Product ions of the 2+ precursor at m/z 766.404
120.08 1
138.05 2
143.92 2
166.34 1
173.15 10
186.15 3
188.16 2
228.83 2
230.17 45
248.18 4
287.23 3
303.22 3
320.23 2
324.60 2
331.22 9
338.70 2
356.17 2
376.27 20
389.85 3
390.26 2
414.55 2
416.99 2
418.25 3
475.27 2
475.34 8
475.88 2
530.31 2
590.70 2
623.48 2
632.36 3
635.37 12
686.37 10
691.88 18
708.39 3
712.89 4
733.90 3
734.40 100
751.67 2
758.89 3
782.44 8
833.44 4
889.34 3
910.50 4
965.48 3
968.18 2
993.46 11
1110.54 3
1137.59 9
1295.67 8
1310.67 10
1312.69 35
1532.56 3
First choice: [+229.1629]-TSGM[+15.9949]QFC[+57.0215]VK[+229.1629] (prob. 99%)
Modifications: a TMT 6/10/11-plex tag on the N-terminus, oxidation on M4, carbamidomethylation on C7 and a TMT 6/10/11-plex tag on K9
Elemental formula: C60[13C]8H112N14[15N]2O19S2
Calculated mass: 1530.7940 Da
Explained intensity: 62%
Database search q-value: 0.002
Protein: Complement C5 (C5, P01031)
Residues: 850-858
Observed mass: 1530.793 Da
Order not shown by the fragments: none
Assignments:
120.08 1 imm(F)
138.05 2 n/a
143.92 2 n/a
166.34 1 n/a
173.15 10 n/a
186.15 3 n/a
188.16 2 n/a
228.83 2 n/a
230.17 45 whole tag
248.18 4 n/a
287.23 3 n/a
303.22 3 a1+
320.23 2 n/a
324.60 2 n/a
331.22 9 b1+
338.70 2 n/a
356.17 2 n/a
376.27 20 y1+
389.85 3 n/a
390.26 2 a2+
414.55 2 n/a
416.99 2 n/a
418.25 3 b2+
475.27 2 b3+
475.34 8 y2+
475.88 2 n/a
530.31 2 n/a
590.70 2 n/a
623.48 2 n/a
632.36 3 n/a
635.37 12 y3+
686.37 10 b5-CH4SO+
691.88 18 n/a
708.39 3 n/a
712.89 4 n/a
733.90 3 n/a
734.40 100 precursor-CH4SO++
751.67 2 n/a
758.89 3 n/a
782.44 8 y4+
833.44 4 b6-CH4SO+
889.34 3 n/a
910.50 4 y5+
965.48 3 n/a
968.18 2 n/a
993.46 11 b7-CH4SO+
1110.54 3 n/a
1137.59 9 y8-CH4SO+
1295.67 8 n/a
1310.67 10 n/a
1312.69 35 n/a
1532.56 3 n/a

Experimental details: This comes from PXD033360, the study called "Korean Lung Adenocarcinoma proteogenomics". The sample is from Homo sapiens. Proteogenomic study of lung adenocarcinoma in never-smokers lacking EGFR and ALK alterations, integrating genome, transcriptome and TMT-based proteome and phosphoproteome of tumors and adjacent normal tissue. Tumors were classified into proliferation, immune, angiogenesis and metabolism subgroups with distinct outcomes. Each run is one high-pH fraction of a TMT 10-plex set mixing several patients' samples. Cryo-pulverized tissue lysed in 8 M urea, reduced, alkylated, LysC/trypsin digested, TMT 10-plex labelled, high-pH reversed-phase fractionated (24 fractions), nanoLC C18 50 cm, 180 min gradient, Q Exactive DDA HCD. The enzyme used for digestion was trypsin. Precursors were fragmented using HCD; instrument: Q Exactive.